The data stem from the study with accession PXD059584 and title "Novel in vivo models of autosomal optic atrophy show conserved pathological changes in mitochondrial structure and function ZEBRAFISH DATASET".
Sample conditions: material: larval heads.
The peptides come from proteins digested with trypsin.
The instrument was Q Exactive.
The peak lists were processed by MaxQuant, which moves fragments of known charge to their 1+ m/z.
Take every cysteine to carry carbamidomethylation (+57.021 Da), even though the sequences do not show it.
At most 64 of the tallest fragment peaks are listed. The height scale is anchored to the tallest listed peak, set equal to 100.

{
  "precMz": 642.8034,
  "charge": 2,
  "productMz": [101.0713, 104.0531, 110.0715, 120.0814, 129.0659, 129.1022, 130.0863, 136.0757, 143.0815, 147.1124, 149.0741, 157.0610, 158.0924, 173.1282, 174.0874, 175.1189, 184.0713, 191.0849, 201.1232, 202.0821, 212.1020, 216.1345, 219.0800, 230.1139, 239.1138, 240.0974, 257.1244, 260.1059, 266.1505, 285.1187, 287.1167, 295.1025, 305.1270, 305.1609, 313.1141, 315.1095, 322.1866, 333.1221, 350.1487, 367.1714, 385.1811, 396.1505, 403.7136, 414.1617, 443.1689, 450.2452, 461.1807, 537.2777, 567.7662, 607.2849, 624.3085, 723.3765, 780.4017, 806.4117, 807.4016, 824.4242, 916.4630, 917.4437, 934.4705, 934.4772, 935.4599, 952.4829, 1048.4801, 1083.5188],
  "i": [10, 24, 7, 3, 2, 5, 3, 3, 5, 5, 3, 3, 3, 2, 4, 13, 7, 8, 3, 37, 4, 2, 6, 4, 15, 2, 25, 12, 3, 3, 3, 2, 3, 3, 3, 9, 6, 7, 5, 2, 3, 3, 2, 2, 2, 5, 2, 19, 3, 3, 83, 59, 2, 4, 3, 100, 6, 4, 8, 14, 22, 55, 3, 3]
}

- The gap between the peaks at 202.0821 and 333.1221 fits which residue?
  Delta = 131.0400; match: methionine (M) (residue mass 131.0405).

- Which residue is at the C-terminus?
  R (arginine).

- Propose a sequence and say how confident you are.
  GGSMQTVSSQFR, 0.99

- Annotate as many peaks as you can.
  824.4242 → y7
624.3085 → y5
723.3765 → y6
952.4829 → y8
202.0821 → b3
104.0531 → imm(M)
935.4599 → y8-NH3
537.2777 → y4
934.4772 → y8-H2O
175.1189 → y1
260.1059 → MQ internal
101.0713 → imm(Q)
315.1095 → b4-H2O
191.0849 → SM-CO internal
184.0713 → b3-H2O
333.1221 → b4
322.1866 → y2
219.0800 → SM internal
450.2452 → y3
212.1020 → QT-H2O internal
174.0874 → a3
230.1139 → QT internal
806.4117 → y7-H2O
1083.5188 → y9
305.1270 → a4
807.4016 → y7-NH3
305.1609 → y2-NH3
607.2849 → y5-NH3
120.0814 → imm(F)
158.0924 → y1-NH3
201.1232 → TV internal
461.1807 → b5
173.1282 → TV-CO internal
443.1689 → b5-H2O
403.7136 → y7-H2O++

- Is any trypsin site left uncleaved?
  Missed sites: 0.